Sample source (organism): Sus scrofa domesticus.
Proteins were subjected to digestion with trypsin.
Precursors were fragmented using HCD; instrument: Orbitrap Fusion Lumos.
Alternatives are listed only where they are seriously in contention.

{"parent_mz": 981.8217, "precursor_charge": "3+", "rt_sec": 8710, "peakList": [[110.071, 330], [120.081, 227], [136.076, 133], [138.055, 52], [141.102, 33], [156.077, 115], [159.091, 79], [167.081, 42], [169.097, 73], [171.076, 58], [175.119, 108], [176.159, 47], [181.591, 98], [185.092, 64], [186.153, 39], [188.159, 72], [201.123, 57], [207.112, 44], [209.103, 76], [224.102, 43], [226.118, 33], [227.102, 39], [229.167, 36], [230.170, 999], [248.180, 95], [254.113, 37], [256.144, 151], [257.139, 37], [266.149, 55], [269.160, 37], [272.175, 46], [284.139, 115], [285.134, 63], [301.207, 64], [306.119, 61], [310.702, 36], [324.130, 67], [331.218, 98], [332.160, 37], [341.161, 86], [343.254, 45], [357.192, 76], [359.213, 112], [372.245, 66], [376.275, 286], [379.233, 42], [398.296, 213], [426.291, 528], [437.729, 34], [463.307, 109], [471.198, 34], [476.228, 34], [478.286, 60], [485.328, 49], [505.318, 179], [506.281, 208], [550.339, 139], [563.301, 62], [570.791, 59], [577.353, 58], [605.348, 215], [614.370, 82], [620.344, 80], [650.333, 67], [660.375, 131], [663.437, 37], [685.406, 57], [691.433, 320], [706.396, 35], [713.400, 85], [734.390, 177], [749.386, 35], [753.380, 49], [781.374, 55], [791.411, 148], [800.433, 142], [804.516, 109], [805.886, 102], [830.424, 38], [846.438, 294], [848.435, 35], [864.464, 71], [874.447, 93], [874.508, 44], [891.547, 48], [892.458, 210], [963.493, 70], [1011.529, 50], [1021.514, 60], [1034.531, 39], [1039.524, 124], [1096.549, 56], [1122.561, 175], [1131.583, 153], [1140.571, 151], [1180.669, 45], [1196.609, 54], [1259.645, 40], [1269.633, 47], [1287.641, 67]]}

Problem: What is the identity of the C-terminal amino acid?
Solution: Lysine, K.

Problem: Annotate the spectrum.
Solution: 230.170 [whole tag]; 110.071 [immonium H]; 846.438 [y5]; 376.275 [y1]; 120.081 [immonium F]; 605.348 [b3]; 892.458 [b6]; 506.281 [b2]; 505.318 [y2]; 734.390 [b4]; 1122.561 [b8-H2O]; 1140.571 [b8]; 791.411 [b5]; 1039.524 [b7]; 359.213 [b1]; 805.886 [b12²⁺]; 331.218 [a1]; 874.447 [b6-H2O]; 620.344 [y3]; 864.464 [a6]; 1287.641 [b9]; 324.130 [internal HAD]; 1021.514 [b7-H2O]; 478.286 [a2]; 577.353 [a3]; 1011.529 [a7]; 1269.633 [b9-H2O]; 1259.645 [a9]; 749.386 [y4]; 706.396 [a4]; 471.198 [internal FHAD]

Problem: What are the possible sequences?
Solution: [TMT6plex]-EFVEGTFTFHADLC[Carbamidomethyl]TLPEDEK[TMT6plex]
Conf.: 99%

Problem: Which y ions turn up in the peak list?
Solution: y1, y2, y3, y4 and y5.